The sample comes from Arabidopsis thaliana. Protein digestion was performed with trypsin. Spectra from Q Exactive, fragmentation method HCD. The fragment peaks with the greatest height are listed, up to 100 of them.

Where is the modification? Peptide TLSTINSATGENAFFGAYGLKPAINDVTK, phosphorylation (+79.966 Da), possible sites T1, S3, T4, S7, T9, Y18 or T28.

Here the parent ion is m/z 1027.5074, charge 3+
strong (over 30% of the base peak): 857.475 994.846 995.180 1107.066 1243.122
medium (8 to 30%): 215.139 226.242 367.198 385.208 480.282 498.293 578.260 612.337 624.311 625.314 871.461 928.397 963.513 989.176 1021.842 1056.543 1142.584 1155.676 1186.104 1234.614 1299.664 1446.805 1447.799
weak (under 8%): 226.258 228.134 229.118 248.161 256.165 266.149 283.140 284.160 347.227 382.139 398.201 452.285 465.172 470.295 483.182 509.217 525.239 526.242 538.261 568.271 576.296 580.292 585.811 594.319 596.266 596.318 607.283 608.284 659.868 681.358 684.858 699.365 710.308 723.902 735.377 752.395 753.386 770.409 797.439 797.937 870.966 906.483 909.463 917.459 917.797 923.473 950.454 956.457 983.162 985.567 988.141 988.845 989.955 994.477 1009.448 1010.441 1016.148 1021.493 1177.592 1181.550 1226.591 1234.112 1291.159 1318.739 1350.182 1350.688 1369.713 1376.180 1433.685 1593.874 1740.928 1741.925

A fit to b3 at 382.139 and y26^2 at 1350.182 is obtained with S3 and not with T4. For b2 at 215.139 and y27^2 at 1433.685, S3 gives a match and placement on T1 gives none. y23^2 at 1186.104, y24^2 at 1243.122 and y25^2 at 1299.664 will fit S3 but will not fit S7. Assigned site S3: TLS[Phospho]TINSATGENAFFGAYGLKPAINDVTK.

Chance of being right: 95%
Peaks accounted for: {"215.139": "b2", "228.134": "int(IN)", "248.161": "y2", "284.160": "b3-98", "347.227": "y3", "382.139": "b3", "385.208": "b4-98", "465.172": "b4-18", "483.182": "b4", "498.293": "b5-98", "568.271": "a5", "576.296": "y5", "578.260": "b5-18", "596.266": "b5", "612.337": "b6-98", "659.868": "y12^2", "699.365": "b7-98", "710.308": "b6", "723.902": "y14^2", "770.409": "b8-98", "797.439": "y15^2", "797.937": "y15^2 isotope", "857.475": "y8", "870.966": "y16^2", "871.461": "b9-98", "906.483": "y17^2", "963.513": "y18^2", "985.567": "y9", "994.846": "precursor-98^3", "995.180": "precursor-98^3 isotope", "1021.493": "precursor-18^3", "1021.842": "precursor-17^3", "1056.543": "y20^2", "1107.066": "y21^2", "1142.584": "y22^2", "1155.676": "y11", "1177.592": "y23-17^2", "1186.104": "y23^2", "1234.112": "y24-18^2", "1234.614": "y24-17^2", "1243.122": "y24^2", "1291.159": "y25-17^2", "1299.664": "y25^2", "1318.739": "y12", "1350.182": "y26^2", "1350.688": "y26^2 isotope", "1433.685": "y27^2", "1446.805": "y14", "1447.799": "y14 isotope", "1593.874": "y15", "1740.928": "y16", "1741.925": "y16 isotope"}